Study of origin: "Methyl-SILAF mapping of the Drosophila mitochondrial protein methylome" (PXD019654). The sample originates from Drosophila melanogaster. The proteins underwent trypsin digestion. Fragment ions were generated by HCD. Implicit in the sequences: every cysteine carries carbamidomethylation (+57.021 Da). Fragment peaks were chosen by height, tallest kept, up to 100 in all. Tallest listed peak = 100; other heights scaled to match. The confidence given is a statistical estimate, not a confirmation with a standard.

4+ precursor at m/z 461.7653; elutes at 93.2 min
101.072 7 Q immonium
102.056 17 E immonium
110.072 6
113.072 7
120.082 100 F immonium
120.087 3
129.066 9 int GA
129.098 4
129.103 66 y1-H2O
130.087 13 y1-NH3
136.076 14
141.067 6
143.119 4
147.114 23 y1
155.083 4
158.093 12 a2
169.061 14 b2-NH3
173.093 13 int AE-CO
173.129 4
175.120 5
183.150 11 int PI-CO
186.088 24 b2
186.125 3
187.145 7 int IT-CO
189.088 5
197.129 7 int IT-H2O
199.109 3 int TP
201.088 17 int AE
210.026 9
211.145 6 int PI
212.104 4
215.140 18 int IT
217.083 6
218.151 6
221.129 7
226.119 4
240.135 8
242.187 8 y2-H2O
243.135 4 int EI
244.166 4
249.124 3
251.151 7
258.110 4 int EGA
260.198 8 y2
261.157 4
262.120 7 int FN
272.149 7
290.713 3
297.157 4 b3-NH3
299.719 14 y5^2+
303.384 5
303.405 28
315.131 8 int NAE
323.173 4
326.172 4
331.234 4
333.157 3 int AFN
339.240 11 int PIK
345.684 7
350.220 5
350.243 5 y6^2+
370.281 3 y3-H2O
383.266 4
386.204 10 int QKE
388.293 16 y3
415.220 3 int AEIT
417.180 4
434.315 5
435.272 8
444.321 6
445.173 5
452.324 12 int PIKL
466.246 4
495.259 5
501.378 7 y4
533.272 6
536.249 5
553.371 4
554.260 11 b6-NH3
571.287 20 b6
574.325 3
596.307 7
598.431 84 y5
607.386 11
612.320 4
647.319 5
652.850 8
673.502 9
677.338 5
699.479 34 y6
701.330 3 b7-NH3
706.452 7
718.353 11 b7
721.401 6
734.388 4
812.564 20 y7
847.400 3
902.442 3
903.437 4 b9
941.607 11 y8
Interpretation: GQKEGAFNAEITPIKLK
Match confidence: 99%
Modifications: none
Error: +6.4 ppm
Explained intensity: 68%
Protein match: HL08109p (Acaa, Q9VL70)
Organism: Drosophila melanogaster
Another precursor seems to contribute: LHVFDISKPACDGLAAK, charge 4, m/z 461.25; its peaks: y2 218.151, b2 251.151, b3 350.220, y6 574.325, b5 612.320, y9 902.442